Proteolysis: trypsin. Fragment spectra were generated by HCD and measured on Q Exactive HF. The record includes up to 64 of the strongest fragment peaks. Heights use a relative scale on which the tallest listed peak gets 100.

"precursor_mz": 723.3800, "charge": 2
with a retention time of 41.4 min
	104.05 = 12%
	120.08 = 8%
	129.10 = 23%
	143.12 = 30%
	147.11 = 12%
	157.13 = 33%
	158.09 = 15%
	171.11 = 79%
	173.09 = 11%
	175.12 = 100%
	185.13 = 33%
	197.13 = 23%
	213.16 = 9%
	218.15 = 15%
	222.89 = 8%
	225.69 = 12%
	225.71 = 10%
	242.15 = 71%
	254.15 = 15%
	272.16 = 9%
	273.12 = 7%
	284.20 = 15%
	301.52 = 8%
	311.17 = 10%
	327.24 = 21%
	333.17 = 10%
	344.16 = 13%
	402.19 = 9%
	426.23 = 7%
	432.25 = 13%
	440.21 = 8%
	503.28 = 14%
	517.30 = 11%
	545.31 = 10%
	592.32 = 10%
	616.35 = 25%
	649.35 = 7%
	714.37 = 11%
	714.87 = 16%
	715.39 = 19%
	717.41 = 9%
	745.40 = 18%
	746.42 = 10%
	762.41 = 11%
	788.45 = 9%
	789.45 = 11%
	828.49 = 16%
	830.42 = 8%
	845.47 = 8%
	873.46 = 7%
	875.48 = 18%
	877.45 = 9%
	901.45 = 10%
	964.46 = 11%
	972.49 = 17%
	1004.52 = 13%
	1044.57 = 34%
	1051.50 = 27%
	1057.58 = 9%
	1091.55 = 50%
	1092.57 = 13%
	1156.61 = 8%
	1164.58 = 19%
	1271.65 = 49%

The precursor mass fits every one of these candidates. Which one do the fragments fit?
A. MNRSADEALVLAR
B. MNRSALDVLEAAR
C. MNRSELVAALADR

MNRSELVAALADR, choice C. Number of matched b and y ions: 4 for A, 4 for B and 11 for C.

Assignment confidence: high, 99%
Fragment ions: y1 +R (175.12), y5 (545.31), y6 +A (616.35), y8 +LV (828.49), y10 +SE (1044.57), b3 +MNR (402.19), b7 (830.42), b8 +A (901.45), b9 +A (972.49), b11 +LA (1156.61), b12 +D (1271.65), y1-NH3 (158.09), y2-NH3 (273.12), y3-NH3 (344.16), y11-NH3^2 (592.32), y12-NH3^2 (649.35), a8 (873.46), parent-H2O^2 (714.37), parent-NH3^2 (714.87), int. LVA (284.20), immonium M (104.05)
Another precursor seems to contribute: IGAISESATLAVDAK/2 at m/z 723.40, with y1 (147.11), b2 (171.11), y2 (218.15), b3 (242.15), y3 (333.17), y4 (432.25), y5 (503.28), y7 (717.41), y8 (788.45), y11 (1091.55)